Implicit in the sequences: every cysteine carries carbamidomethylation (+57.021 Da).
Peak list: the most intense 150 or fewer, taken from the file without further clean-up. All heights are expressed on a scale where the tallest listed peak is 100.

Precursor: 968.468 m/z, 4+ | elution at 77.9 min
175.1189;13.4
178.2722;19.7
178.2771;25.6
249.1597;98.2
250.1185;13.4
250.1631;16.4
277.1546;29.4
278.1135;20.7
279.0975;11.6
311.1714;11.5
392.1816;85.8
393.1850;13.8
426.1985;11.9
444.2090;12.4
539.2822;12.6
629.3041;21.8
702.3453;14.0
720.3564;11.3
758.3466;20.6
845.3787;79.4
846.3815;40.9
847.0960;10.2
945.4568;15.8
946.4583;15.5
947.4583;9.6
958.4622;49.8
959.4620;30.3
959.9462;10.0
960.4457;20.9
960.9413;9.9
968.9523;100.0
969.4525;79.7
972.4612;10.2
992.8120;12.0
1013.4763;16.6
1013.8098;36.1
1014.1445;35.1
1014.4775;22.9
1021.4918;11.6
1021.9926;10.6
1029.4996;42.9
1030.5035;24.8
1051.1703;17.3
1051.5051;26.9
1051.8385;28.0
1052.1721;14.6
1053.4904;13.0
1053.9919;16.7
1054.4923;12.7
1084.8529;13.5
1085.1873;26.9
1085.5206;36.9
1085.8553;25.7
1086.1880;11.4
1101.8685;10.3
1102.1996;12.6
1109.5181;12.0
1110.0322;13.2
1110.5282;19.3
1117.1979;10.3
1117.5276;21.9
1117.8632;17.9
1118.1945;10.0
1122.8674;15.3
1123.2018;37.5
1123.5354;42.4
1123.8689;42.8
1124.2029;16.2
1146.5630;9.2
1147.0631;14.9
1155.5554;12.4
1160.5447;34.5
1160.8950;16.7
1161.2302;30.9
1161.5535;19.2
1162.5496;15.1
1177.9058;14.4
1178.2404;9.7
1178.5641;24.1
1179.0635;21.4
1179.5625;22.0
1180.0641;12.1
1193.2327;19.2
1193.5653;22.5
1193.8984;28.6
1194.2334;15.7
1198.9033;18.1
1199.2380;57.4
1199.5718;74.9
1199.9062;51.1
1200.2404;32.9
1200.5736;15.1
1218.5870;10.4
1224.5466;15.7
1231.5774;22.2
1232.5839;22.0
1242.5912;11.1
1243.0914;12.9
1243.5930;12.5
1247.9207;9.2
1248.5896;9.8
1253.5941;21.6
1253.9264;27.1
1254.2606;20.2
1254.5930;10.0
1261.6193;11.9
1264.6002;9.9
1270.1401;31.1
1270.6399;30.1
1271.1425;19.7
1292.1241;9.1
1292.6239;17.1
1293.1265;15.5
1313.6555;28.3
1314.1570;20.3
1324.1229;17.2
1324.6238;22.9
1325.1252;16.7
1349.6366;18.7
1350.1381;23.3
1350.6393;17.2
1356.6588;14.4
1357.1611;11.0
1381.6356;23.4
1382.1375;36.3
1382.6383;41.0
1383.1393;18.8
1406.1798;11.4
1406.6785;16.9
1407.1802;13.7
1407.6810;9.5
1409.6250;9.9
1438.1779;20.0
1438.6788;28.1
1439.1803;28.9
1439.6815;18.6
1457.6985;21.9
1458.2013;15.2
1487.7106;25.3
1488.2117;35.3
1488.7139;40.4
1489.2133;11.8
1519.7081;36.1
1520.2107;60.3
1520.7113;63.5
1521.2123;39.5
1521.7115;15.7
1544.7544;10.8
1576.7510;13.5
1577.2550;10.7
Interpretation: IYDLNTIYIDYQHLSM[+15.9949]RENGALAMAISEQYYR 0.99
Molecular formula: C172H260N44O54S2; Calculated mass: 3869.8393 Da; Share of listed intensity explained: 66%; Bond coverage: 20 of 31; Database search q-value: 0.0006; Species: Saccharomyces cerevisiae; Neutral mass: 3869.843 Da; Order taken from the database: I1-Y2, H13-L14, S15-L22, Q29-Y31
Peak assignments:
y1: 175.12
a2: 249.16
a2 isotope: 250.16
b2: 277.15
internal YD: 279.10
b3: 392.18
b3 isotope: 393.19
internal DLNT: 444.21
y4: 629.30
b6-18: 702.35
b6: 720.36
y5: 758.35
y6: 845.38
y6 isotope: 846.38
y7: 958.46
y7 isotope: 959.46
y25^3+: 1013.48
y25^3+ isotope: 1013.81
y25^3+ 2nd isotope: 1014.14
y25^3+ 3rd isotope: 1014.48
y18-64^2+: 1021.49
y18-64^2+ isotope: 1021.99
y8: 1029.50
y8 isotope: 1030.50
y26^3+: 1051.17
y26^3+ isotope: 1051.51
y26^3+ 2nd isotope: 1051.84
y26^3+ 3rd isotope: 1052.17
y18^2+: 1053.49
y18^2+ isotope: 1053.99
y18^2+ 2nd isotope: 1054.49
y27^3+: 1084.85
y27^3+ isotope: 1085.19
y27^3+ 2nd isotope: 1085.52
y27^3+ 3rd isotope: 1085.86
y28^3+: 1122.87
y28^3+ isotope: 1123.20
y28^3+ 2nd isotope: 1123.54
y28^3+ 3rd isotope: 1123.87
y20-64^2+: 1146.56
y20-64^2+ isotope: 1147.06
y9: 1160.54
y9 isotope: 1161.55
y9 2nd isotope: 1162.55
y20^2+: 1178.56
y20^2+ isotope: 1179.06
y20^2+ 2nd isotope: 1179.56
y20^2+ 3rd isotope: 1180.06
y30^3+: 1198.90
y30^3+ isotope: 1199.24
y30^3+ 2nd isotope: 1199.57
y30^3+ 3rd isotope: 1199.91
y10: 1231.58
y10 isotope: 1232.58
y21^2+: 1242.59
y21^2+ isotope: 1243.09
y21^2+ 2nd isotope: 1243.59
y22-64^2+: 1292.12
y22-64^2+ isotope: 1292.62
y22-64^2+ 2nd isotope: 1293.13
y22^2+: 1324.12
y22^2+ isotope: 1324.62
y22^2+ 2nd isotope: 1325.13
y23-64^2+: 1349.64
y23-64^2+ isotope: 1350.14
y23-64^2+ 2nd isotope: 1350.64
y23^2+: 1381.64
y23^2+ isotope: 1382.14
y23^2+ 2nd isotope: 1382.64
y23^2+ 3rd isotope: 1383.14
y24-64^2+: 1406.18
y24-64^2+ isotope: 1406.68
y24-64^2+ 2nd isotope: 1407.18
y24-64^2+ 3rd isotope: 1407.68
y24^2+: 1438.18
y24^2+ isotope: 1438.68
y24^2+ 2nd isotope: 1439.18
y24^2+ 3rd isotope: 1439.68
y25-64^2+: 1487.71
y25-64^2+ isotope: 1488.21
y25-64^2+ 2nd isotope: 1488.71
y25-64^2+ 3rd isotope: 1489.21
y25^2+: 1519.71
y25^2+ isotope: 1520.21
y25^2+ 2nd isotope: 1520.71
y25^2+ 3rd isotope: 1521.21

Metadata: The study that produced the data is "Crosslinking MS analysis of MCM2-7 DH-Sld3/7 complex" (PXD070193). In terms of species, the sample is from Saccharomyces cerevisiae. Crosslinking mass spectrometry was used to check the 3D organisation of the phosphorylated MCM2-7 double hexamer bound to Sld3-Sld7, especially the flexible Sld3/7 regions, in support of cryo-EM models. A single BS3-crosslinked preparation was digested and fractionated by size exclusion chromatography, and each fraction was analysed by LC-MS/MS, with some fractions injected twice. Conditions of this sample: run type: fraction series; material: purified MCM2-7 double hexamer-Sld3/Sld7 protein complex; treatment: BS3 crosslinking; dose: 5 mM BS3; extract: tryptic peptides, size exclusion enriched crosslinked peptides; fraction: SEC fraction 7. Protein digestion was performed with trypsin. Spectra from Orbitrap Fusion Lumos.